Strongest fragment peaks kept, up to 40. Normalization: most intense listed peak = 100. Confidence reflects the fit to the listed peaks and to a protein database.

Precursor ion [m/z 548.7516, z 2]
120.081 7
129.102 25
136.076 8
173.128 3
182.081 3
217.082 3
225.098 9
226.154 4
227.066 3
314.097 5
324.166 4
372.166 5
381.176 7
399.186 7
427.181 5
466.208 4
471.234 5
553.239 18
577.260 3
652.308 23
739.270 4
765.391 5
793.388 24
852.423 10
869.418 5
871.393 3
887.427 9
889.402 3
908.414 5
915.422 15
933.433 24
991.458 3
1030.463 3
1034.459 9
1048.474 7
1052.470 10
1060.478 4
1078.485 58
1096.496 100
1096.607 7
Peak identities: y(1) (182.081), y(3) (466.208), y(4) (553.239), y(5) (652.308), y(6) (765.391), y(7) (852.423), b(8) (915.422), b(2)-H2O (227.066), b(3)-H2O (314.097), b(4)-H2O (427.181), a(2) (217.082), a(8) (887.427), prec (1096.496), internal-VSH (324.166), internal-SHF (372.166), internal-VSHF (471.234), Imm-F (120.081), Imm-Y (136.076)
Assignment: EDSLVSHFY
Reliability: confident, 99%
Runners-up: none found
Formula: C50H69N11O17
Calculated mass: 1095.4873 Da
Mass error: +1.2 ppm
Intensity explained: 50%
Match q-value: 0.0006
Source protein: Nuclear pore complex protein Nup98-Nup96 (NUP98, P52948)
Residues: 651-659
Organism: Homo sapiens

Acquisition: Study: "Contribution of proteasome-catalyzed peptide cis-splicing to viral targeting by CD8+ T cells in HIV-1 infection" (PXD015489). Sample species: Homo sapiens. The peptides went into the measurement without being digested by a protease. Spectra from Orbitrap Fusion Lumos.